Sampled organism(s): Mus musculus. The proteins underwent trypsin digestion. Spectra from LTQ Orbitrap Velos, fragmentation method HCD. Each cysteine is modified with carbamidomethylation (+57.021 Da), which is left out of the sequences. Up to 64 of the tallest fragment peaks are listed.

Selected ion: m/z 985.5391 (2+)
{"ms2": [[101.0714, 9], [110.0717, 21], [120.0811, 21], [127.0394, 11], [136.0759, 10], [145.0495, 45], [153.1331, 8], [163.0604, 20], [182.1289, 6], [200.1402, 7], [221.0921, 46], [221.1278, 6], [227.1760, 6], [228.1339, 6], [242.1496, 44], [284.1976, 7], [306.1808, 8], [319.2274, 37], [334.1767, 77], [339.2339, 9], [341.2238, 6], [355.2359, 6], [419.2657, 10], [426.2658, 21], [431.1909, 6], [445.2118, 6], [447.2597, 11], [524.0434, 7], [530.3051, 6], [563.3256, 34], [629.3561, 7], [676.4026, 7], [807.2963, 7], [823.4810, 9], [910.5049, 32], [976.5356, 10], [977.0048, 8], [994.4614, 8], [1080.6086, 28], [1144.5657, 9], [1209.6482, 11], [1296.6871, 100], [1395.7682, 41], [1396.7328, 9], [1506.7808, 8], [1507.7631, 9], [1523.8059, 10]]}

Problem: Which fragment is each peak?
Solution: 101.0714 -> imm. Q; 110.0717 -> imm. H; 120.0811 -> imm. F; 136.0759 -> imm. Y; 153.1331 -> y1; 200.1402 -> internal QV-28; 221.0921 -> b2; 227.1760 -> internal LL; 228.1339 -> internal QV; 242.1496 -> internal LQ; 284.1976 -> internal GLL; 306.1808 -> a3; 334.1767 -> b3; 339.2339 -> y3; 355.2359 -> internal LLQ; 419.2657 -> a4; 426.2658 -> y4; 447.2597 -> b4; 563.3256 -> y5; 676.4026 -> y6; 823.4810 -> y7; 910.5049 -> y8; 976.5356 -> p-18^2; 1080.6086 -> y10; 1209.6482 -> y11; 1296.6871 -> y12; 1395.7682 -> y13; 1506.7808 -> y14-17; 1523.8059 -> y14

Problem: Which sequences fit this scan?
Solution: YGLLQVSEGLSFLHSSVK(+6), 99%

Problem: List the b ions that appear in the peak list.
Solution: b2, b3 and b4.

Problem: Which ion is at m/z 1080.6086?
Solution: You are looking at y10 at m/z 1080.6086, which corresponds to the last 10 residues (GLSFLHSSVK), charge 1+.